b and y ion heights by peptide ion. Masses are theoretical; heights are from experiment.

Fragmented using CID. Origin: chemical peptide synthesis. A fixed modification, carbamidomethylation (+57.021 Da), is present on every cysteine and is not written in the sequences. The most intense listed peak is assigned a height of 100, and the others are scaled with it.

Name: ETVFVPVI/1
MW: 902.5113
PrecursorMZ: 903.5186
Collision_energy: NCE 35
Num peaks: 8
328.223 26 y_3
330.166 8 b_3
427.292 6 y_4
477.234 15 b_4
574.360 7 y_5
576.303 100 b_5
673.356 6 b_6
772.424 32 b_7

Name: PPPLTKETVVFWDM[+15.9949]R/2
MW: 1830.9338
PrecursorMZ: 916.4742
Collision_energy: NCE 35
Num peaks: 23
322.154 16 y_2
437.181 3 y_3
623.261 8 y_4
634.392 11 b_6
714.353 5 y_11^2
755.901 3 b_13^2
763.435 5 b_7
770.329 24 y_5
819.421 39 y_13^2
864.483 11 b_8
867.948 100 y_14^2
869.397 18 y_6
963.551 11 b_9
968.466 8 y_7
1062.619 18 b_10
1069.514 16 y_8
1198.556 16 y_9
1209.688 11 b_11
1326.651 8 y_10
1395.767 5 b_12
1427.699 11 y_11
1510.794 47 b_13
1637.836 18 y_13

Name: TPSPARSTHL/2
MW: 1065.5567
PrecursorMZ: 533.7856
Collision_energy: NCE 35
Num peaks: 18
199.108 16 b_2
269.161 9 y_2
286.140 4 b_3
370.208 1 y_3
391.219 24 y_7^2
434.735 85 y_8^2
454.230 23 b_5
457.241 3 y_4
468.238 100 b_9^2
483.262 53 y_9^2
610.331 4 b_6
613.342 3 y_5
684.379 3 y_6
697.363 3 b_7
781.432 43 y_7
798.410 15 b_8
868.464 24 y_8
935.469 1 b_9

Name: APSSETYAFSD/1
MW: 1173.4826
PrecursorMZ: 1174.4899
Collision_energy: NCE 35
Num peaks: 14
368.145 4 y_3
439.182 2 y_4
472.204 8 b_5
573.251 8 b_6
602.246 2 y_5
703.293 6 y_6
736.315 44 b_7
807.352 52 b_8
832.336 3 y_7
919.368 7 y_8
954.420 100 b_9
1006.400 3 y_9
1041.452 24 b_10
1103.453 4 y_10

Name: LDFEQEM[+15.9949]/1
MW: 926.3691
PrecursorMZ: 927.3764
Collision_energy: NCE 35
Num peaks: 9
295.096 2 y_2
376.187 3 b_3
423.154 14 y_3
505.229 9 b_4
552.197 6 y_4
633.288 43 b_5
699.265 31 y_5
762.330 100 b_6
814.292 4 y_6